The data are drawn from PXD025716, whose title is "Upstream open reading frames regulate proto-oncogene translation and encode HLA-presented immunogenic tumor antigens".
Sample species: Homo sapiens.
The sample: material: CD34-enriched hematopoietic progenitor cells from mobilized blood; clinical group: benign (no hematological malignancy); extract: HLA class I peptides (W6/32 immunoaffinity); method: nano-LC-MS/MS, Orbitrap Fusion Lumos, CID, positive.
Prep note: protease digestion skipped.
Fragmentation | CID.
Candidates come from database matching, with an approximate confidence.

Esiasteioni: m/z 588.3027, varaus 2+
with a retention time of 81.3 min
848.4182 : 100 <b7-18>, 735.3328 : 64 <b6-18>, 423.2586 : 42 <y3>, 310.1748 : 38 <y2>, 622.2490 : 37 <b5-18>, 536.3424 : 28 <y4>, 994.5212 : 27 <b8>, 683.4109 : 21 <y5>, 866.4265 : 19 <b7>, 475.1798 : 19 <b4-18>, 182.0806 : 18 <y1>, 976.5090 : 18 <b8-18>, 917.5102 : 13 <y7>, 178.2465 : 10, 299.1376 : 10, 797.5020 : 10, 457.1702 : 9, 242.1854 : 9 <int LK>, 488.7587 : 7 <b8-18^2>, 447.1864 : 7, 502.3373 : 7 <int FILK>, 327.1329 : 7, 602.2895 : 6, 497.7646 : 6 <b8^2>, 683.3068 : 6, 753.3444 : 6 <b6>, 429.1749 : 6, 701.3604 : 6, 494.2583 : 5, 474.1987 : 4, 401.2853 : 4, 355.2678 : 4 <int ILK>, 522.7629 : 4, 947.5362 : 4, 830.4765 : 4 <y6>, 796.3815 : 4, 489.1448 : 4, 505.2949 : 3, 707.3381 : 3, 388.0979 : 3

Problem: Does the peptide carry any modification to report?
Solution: No, none.

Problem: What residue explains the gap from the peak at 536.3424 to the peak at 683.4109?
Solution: Between the peaks lies a gap of 147.0685, matching phenylalanine (F), for which the residue mass is 147.0684.

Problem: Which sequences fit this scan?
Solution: EESFFILKY
How sure: 0.99

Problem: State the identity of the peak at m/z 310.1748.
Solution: m/z 310.1748: y2, the last 2 residues (KY), charge 1+.